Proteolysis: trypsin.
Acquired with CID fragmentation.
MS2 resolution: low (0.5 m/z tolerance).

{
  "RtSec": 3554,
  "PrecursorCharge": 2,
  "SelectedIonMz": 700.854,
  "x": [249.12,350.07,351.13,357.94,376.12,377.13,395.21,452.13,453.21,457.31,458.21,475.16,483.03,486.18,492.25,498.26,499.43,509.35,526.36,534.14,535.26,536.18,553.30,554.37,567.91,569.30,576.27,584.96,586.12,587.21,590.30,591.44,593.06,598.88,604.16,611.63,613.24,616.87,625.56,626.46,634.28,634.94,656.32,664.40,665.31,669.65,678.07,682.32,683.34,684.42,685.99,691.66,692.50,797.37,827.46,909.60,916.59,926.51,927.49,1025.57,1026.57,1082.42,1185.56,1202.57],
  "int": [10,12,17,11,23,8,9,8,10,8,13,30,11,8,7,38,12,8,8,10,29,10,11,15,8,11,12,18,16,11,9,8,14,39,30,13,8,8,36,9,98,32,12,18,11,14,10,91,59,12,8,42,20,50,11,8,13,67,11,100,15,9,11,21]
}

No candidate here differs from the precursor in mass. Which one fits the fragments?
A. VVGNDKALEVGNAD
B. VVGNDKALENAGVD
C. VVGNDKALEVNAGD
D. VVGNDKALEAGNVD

Answer: A, VVGNDKALEVGNAD.

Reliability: 0.99
Peak annotations: b10+ = 1025.57, b13++ = 634.28, b9+ = 926.51, b8+ = 797.37, precursor-H2O++ = 691.66, b12++ = 598.88, y5+ = 475.16, y6+ = 604.16, y4+ = 376.12, y12+ = 1202.57, b10+ M+1 = 1026.57, y5-NH3+ = 458.21, y9+ = 916.59, a7+ = 656.32, b9+ M+1 = 927.49, y12-NH3+ = 1185.56, b11+ = 1082.42, b6+ = 613.24, y4+ M+1 = 377.13